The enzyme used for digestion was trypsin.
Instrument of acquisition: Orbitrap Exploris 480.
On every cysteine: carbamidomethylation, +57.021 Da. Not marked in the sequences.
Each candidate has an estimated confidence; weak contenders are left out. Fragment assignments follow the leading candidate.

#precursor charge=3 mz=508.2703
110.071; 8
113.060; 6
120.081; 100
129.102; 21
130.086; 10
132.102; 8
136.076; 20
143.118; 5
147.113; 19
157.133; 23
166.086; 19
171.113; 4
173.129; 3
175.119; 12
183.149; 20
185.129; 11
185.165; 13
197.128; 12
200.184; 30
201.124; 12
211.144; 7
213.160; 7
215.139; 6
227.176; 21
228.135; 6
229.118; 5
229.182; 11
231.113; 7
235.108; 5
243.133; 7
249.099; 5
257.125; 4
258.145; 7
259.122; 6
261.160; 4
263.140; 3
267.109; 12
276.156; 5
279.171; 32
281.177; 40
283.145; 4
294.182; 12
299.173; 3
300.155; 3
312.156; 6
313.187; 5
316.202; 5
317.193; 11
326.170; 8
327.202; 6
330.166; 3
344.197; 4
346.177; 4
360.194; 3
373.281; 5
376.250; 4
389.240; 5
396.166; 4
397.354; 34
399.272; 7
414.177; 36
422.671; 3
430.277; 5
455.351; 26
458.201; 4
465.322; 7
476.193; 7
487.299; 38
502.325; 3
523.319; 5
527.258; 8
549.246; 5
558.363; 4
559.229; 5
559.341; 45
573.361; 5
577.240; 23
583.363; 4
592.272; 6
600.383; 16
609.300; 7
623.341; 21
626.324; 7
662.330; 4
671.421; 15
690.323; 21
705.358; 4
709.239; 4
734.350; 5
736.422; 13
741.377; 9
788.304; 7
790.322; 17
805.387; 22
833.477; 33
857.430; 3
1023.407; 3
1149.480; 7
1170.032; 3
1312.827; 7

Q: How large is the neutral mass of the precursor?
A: 1521.789 Da [(m/z − 1.00728) × 3].

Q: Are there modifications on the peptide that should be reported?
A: No, nothing to report.

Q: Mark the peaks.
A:
- 110.07: imm H
- 120.08: imm F
- 129.10: y(1)-18
- 130.09: y(1)-17
- 136.08: imm Y
- 147.11: y(1)
- 249.10: b(2)-18
- 267.11: b(2)
- 294.18: y(2)
- 312.16: IDT-18 internal
- 326.17: PID internal
- 330.17: IDT internal
- 396.17: b(3)-18
- 414.18: b(3)
- 549.25: a(4)
- 559.23: b(4)-18
- 577.24: b(4)
- 623.34: y(5)
- 662.33: a(5)
- 690.32: b(5)
- 736.42: y(6)
- 833.48: y(7)

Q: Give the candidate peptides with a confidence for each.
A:
  EHFYLPIDTLFK (confidence 0.99)

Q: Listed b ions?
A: b2, b3, b4 and b5.

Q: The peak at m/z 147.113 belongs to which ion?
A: m/z 147.113 is assigned as y(1), that is, the last residue (K), charge 1+.

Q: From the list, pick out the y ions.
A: y1, y2, y5, y6 and y7.

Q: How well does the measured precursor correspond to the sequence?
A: Error in ppm: +1.5 (calculated m/z 508.2695).